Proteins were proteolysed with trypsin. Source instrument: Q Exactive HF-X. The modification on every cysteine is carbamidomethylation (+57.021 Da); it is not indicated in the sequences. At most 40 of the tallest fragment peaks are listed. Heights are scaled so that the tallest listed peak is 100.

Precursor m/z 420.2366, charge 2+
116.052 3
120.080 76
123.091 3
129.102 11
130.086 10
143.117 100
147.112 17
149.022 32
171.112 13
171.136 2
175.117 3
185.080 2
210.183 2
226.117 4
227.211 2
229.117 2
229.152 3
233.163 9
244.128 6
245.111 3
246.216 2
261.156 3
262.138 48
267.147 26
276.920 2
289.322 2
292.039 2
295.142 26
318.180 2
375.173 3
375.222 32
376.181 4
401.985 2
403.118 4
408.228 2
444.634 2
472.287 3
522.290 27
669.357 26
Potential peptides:
  GLFFIDK (0.99)
Formula: C42H62N8O10 | Theoretical neutral mass: 838.4589 Da | Error: -0.3 ppm | Explained intensity: 84% | Neutral mass: 838.459 Da
Assignments:
116.052 3 none
120.080 76 F immonium
123.091 3 none
129.102 11 y(1)-H2O
130.086 10 y(1)-NH3
143.117 100 a(2)
147.112 17 y(1)
149.022 32 none
171.112 13 b(2)
171.136 2 none
175.117 3 none
185.080 2 none
210.183 2 none
226.117 4 none
227.211 2 none
229.117 2 internal-ID
229.152 3 none
233.163 9 internal-LF-CO
244.128 6 y(2)-H2O
245.111 3 y(2)-NH3
246.216 2 none
261.156 3 internal-LF
262.138 48 y(2)
267.147 26 internal-FF-CO
276.920 2 none
289.322 2 none
292.039 2 none
295.142 26 internal-FF
318.180 2 b(3)
375.173 3 none
375.222 32 y(3)
376.181 4 none
401.985 2 none
403.118 4 none
408.228 2 internal-LFF
444.634 2 none
472.287 3 none
522.290 27 y(4)
669.357 26 y(5)